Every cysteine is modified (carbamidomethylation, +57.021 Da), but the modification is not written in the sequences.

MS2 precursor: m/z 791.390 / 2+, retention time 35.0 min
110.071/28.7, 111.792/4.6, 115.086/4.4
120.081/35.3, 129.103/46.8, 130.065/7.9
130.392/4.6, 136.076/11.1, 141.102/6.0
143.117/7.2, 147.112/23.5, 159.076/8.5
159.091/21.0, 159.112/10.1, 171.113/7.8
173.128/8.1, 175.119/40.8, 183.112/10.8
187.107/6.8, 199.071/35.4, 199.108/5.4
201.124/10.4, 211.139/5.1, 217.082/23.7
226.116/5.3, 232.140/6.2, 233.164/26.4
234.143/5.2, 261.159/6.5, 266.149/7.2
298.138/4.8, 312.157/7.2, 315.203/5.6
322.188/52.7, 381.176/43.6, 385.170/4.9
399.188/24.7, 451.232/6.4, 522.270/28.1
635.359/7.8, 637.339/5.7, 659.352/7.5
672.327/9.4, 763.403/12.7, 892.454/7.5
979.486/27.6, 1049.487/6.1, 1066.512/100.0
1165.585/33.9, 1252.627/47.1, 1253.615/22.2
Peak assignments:
175.12 → y1
322.19 → y2
451.23 → y3
522.27 → y4
635.36 → y5
763.40 → y6
892.45 → y7
979.49 → y8
1066.51 → y9
1165.59 → y10
1252.63 → y11
217.08 → b2
1049.49 → y9-NH3
199.07 → b2-H2O
312.16 → b3-H2O
399.19 → b4-H2O
672.33 → b7-H2O
159.11 → int. SV-CO
173.13 → int. SI-CO
183.11 → int. SI-H2O
187.11 → int. SV
201.12 → int. SI
120.08 → imm(F)
Top hit: ESISVSSEQLAQ(deam)FR
Estimated probability: 0.99
Elemental formula: C67H108N18O26
Theoretical neutral mass: 1580.7682 Da
Observed mass: 1580.765 Da

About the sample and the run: Taxon: Homo sapiens. Sample details: material: lung tissue; clinical group: adjacent non-tumor lung; method: label-free LC-MS/MS, Q Exactive, basic reversed-phase fractionation; fraction: bRPLC fraction 08. enzyme=trypsin. Fragmentation method: HCD.